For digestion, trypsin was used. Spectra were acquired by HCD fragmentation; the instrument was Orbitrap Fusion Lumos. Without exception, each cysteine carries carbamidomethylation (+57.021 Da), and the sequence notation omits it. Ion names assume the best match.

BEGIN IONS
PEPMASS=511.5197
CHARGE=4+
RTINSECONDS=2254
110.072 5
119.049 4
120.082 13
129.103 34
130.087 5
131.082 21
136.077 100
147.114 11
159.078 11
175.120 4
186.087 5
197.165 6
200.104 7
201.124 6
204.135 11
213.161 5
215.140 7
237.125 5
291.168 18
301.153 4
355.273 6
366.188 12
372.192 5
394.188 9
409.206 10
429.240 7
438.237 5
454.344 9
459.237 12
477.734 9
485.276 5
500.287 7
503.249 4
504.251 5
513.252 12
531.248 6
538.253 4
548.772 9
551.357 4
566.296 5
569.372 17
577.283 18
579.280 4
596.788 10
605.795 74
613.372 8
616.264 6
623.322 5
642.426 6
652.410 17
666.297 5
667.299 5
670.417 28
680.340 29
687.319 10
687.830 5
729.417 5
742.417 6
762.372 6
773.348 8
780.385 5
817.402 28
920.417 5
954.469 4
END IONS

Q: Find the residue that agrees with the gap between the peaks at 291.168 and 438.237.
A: Subtraction gives 147.069, which matches the residue mass of phenylalanine (F) (147.068).

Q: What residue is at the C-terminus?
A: K (lysine).

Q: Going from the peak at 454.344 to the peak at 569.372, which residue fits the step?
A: The residue mass of aspartate (D) is 115.027, which matches the gap of 115.028.

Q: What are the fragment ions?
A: 136.08 = immonium Y, 605.80 = y14^2, 129.10 = y1-H2O, 680.34 = y8, 817.40 = y9, 670.42 = b6, 577.28 = y13^2, 291.17 = y3, 569.37 = b5, 652.41 = b6-H2O, 120.08 = immonium F, 513.25 = y11^2, 147.11 = y1, 204.14 = y2, 409.21 = y9^2, 596.79 = y14-H2O^2, 687.32 = y15^2, 454.34 = b4, 477.73 = y10^2, 548.77 = y12^2, 200.10 = internal-GAA, 429.24 = internal-IVDT, 642.43 = a6, 355.27 = b3, 110.07 = immonium H, 130.09 = y1-NH3, 566.30 = y6, 186.09 = internal-GGA, 438.24 = y4, 213.16 = internal-IV, 623.32 = y7, 504.25 = y11-H2O^2, 954.47 = y10, 551.36 = b5-H2O

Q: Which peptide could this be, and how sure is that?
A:
#1 KIIVDTYGGAAHHGGGAFSGK, probability 99%

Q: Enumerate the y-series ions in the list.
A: y1, y2, y3, y4, y6, y7, y8, y9, y10, y11, y12, y13, y14 and y15.

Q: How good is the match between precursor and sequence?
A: Computed m/z 511.5156, giving +8.0 ppm error.

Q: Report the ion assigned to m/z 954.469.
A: m/z: 954.469 | Ion: y10 | Description: the last 10 residues (HHGGGAFSGK), charge 1+